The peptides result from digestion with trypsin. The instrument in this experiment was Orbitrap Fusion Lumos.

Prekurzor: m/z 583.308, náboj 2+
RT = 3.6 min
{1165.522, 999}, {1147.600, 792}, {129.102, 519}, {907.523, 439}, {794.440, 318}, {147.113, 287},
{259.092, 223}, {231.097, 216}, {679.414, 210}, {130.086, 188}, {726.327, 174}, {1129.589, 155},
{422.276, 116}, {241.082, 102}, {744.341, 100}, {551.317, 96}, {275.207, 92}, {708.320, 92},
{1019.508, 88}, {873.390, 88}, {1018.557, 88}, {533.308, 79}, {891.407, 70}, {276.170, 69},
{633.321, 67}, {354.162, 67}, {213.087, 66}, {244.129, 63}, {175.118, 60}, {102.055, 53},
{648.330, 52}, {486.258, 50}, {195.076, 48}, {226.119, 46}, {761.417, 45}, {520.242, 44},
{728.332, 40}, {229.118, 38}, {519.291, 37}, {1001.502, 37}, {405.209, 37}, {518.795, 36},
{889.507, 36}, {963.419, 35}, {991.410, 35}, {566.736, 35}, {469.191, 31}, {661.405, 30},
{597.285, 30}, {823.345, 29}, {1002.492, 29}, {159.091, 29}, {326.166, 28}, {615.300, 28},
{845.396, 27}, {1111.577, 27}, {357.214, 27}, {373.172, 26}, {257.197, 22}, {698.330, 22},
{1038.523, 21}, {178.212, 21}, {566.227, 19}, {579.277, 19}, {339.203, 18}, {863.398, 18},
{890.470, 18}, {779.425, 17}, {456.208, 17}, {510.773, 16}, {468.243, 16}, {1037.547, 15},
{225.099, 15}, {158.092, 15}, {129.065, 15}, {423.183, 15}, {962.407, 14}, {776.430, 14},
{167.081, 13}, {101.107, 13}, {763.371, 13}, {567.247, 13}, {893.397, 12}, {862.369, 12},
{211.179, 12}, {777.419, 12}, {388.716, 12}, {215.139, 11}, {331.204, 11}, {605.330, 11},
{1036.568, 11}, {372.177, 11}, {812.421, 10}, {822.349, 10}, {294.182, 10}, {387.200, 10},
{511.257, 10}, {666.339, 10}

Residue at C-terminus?
Residue: lysine (K).

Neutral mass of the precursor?
First m/z − 1.00728, then × 2: 1164.601 Da.

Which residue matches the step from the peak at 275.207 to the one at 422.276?
The step is 147.069; phenylalanine (F) has residue mass 147.068 and matches it.

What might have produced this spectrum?
EELDKEFKK (confidence 99%)

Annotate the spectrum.
101.107: imm(K)
102.055: a1
129.102: y1-H2O
130.086: y1-NH3
147.113: y1
229.118: LD internal
231.097: a2
241.082: b2-H2O
244.129: DK internal
257.197: y2-H2O
259.092: b2
275.207: y2
276.170: FK internal
331.204: y5-H2O++
354.162: b3-H2O
357.214: LDK internal
372.177: b3
373.172: DKE internal
388.716: y6-H2O++
422.276: y3
469.191: b4-H2O
486.258: ELDK internal
520.242: DKEF internal
533.308: y4-H2O
551.317: y4
597.285: b5-H2O
615.300: b5
661.405: y5-H2O
679.414: y5
726.327: b6-H2O
744.341: b6
776.430: y6-H2O
777.419: y6-NH3
794.440: y6
873.390: b7-H2O
889.507: y7-H2O
891.407: b7
907.523: y7
1001.502: b8-H2O
1018.557: y8-H2O
1019.508: b8
1036.568: y8

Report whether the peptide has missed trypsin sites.
The enzyme failed to cut after K5 and K8, giving a count of 2.

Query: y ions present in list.
y1, y2, y3, y4, y5, y6, y7 and y8.